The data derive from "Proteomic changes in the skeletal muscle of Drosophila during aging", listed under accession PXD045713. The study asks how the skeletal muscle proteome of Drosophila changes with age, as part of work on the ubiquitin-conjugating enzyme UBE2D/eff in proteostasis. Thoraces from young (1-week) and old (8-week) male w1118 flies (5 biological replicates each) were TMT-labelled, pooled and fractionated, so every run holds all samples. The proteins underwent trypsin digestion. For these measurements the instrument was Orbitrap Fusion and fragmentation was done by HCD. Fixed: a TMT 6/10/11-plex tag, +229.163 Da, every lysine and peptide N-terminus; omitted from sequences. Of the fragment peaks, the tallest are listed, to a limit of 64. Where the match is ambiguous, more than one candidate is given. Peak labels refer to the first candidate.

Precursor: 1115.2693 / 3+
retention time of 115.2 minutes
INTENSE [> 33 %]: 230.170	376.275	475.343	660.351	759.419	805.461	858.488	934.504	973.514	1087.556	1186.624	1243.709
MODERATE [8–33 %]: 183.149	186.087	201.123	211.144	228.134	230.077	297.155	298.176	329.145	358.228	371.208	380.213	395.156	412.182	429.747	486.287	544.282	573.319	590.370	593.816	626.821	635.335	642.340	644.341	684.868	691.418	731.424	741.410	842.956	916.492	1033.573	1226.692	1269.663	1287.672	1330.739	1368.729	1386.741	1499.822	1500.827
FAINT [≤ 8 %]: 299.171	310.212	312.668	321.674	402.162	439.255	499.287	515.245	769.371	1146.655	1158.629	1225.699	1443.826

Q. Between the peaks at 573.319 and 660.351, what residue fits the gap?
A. A gap of 87.032 fits serine (S), residue mass 87.032.

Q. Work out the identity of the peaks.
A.
| m/z | ion |
|---|---|
| 376.275 | y1 |
| 475.343 | y2 |
| 590.370 | y3 |
| 691.418 | y4 |
| 805.461 | y5 |
| 934.504 | y6 |
| 1033.573 | y7 |
| 1146.655 | y8 |
| 1243.709 | y9 |
| 1330.739 | y10 |
| 1443.826 | y11 |
| 358.228 | b1 |
| 486.287 | b2 |
| 573.319 | b3 |
| 660.351 | b4 |
| 759.419 | b5 |
| 858.488 | b6 |
| 973.514 | b7 |
| 1087.556 | b8 |
| 1186.624 | b9 |
| 1287.672 | b10 |
| 1386.741 | b11 |
| 1499.822 | b12 |
| 916.492 | y6-H2O |
| 1225.699 | y9-H2O |
| 1226.692 | y9-NH3 |
| 642.340 | b4-H2O |
| 741.410 | b5-H2O |
| 1269.663 | b10-H2O |
| 1368.729 | b11-H2O |
| 731.424 | a5 |
| 1158.629 | a9 |
| 183.149 | internal-PL-CO |
| 186.087 | internal-NA |
| 201.123 | internal-VT |
| 211.144 | internal-PL |
| 228.134 | internal-IN |
| 230.077 | internal-DN |
| 298.176 | internal-LSP |
| 299.171 | internal-INA |
| 310.212 | internal-PLV |
| 329.145 | internal-VDN |
| 402.162 | internal-NATD |
| 439.255 | internal-PLVE |
| 230.170 | cleaved tag |
| 1500.827 | b12 iso1 |

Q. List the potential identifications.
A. QQSSVVDNVTVINATDLSPLVENTDVK
Estimated confidence: 99%

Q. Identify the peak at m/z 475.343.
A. It is y2 at m/z 475.343: the last 2 residues (VK), charge 1+.

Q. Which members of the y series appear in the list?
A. y1, y2, y3, y4, y5, y6, y7, y8, y9, y10 and y11.

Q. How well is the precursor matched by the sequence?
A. The computed m/z is 1115.2714; the error is therefore -1.9 ppm.